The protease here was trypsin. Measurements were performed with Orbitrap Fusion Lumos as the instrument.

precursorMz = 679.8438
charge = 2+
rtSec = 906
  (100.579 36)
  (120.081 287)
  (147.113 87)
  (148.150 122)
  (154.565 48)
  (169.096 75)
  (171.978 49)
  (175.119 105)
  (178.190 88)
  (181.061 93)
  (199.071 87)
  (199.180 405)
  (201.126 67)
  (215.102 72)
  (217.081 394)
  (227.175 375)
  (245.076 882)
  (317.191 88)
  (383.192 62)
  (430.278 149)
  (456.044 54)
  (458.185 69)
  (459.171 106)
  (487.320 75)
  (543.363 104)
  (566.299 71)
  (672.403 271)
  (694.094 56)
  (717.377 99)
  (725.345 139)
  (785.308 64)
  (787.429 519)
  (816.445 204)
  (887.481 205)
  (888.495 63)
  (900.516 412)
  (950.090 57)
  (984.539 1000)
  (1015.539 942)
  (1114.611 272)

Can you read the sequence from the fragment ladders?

The precursor, m/z 679.8438 with charge state 2+, has neutral mass 1357.673 Da.

The y series goes from the C-terminus, and its starting value is water plus a proton (19.018):
y1 175.119: +156.101 = R
y3 317.191: +142.072 = tentatively A + A
y4 430.278: +113.087 = L/I
y5 543.363: +113.085 = L/I
y6 672.403: +129.040 = E
y7 787.429: +115.026 = D
y8 900.516: +113.087 = L/I
y9 1015.539: +115.023 = D
y10 1114.611: +99.072 = V
Subtract the last y ion from the whole peptide (MH+): 244.07 = a mass that would fit D + E, or M(+15.99) + P

From the N-terminus, the b series, with one proton (1.007) as its origin:
b2 245.076: +244.069 = a mass that would fit D + E, or M(+15.99) + P
b4 459.171: +214.095 = a mass that would fit D + V

From these steps alone: {244.069}VDLDELL{142.072}R. L stands for leucine or isoleucine, which have the same mass.

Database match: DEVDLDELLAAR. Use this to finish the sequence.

DE weighs 244.070, for the gap of 244.069.
AA weighs 142.074, for the gap of 142.072.
The peptide's calculated mass is 1357.673 Da.

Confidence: 0.99
Labelled peaks:
175.12,y1
317.19,y3
430.28,y4
543.36,y5
672.40,y6
787.43,y7
900.52,y8
1015.54,y9
1114.61,y10
245.08,b2
459.17,b4
217.08,a2
199.18,internal LL-CO
215.10,internal VD
227.18,internal LL